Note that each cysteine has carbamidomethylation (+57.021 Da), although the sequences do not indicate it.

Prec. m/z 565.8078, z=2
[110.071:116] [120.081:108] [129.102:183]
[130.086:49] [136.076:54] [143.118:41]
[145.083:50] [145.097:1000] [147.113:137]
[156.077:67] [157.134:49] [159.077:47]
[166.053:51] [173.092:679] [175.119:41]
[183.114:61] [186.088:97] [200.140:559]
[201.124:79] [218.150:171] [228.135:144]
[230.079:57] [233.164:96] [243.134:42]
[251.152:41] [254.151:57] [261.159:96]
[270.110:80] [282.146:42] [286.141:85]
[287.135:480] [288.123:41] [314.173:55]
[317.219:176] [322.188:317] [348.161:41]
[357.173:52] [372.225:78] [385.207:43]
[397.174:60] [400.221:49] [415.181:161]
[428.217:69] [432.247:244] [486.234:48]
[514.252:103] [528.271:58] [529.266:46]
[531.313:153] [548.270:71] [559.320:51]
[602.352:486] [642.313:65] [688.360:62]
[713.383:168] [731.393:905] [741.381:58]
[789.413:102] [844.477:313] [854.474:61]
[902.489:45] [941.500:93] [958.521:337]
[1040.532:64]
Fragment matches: y(1)-H2O (129.102); y(1)-NH3 (130.086); a(2) (145.097); y(1) (147.113); b(2) (173.092); AN internal (186.088); y(2)-H2O (200.140); y(2)-NH3 (201.124); y(2) (218.150); NI internal (228.135); IE internal (243.134); b(3)-NH3 (270.110); AVD internal (286.141); b(3) (287.135); IEA internal (314.173); y(3) (317.219); a(4) (372.225); AVDV internal (385.207); b(4) (400.221); EAVD internal (415.181); ANIE internal (428.217); y(4) (432.247); b(5) (529.266); y(5) (531.313); y(6) (602.352); y(7)-H2O (713.383); y(7) (731.393); y(8) (844.477); y(9)-NH3 (941.500); y(9) (958.521)
ID: TANIEAVDVAK (confident, 99%)
PTMs: none | Theoretical neutral mass: 1129.5979 Da | Backbone bonds with an ion: 9 of 10 | Protein match: Glycine dehydrogenase (Decarboxylating), mitochondrial isoform X1 (gldc, A0AC58JHF1) | Precursor neutral mass: 1129.601 Da | Stretches of unproven order: T1-A2

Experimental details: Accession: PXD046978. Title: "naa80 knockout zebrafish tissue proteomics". This sample is of Danio rerio origin. Zebrafish carrying CRISPR knockout alleles of naa80, the actin N-terminal acetyltransferase, were used to test whether Naa80 acetylates actins in vivo. Skeletal muscle, heart and gut from wild-type, heterozygous and homozygous (two allele) adult fish were analysed by shotgun proteomics to read actin N-terminal acetylation status. Recorded for this sample: material: gut; genotype: wild type. The digestion used trypsin. MS instrument: Orbitrap Exploris 480 | fragmentation: HCD.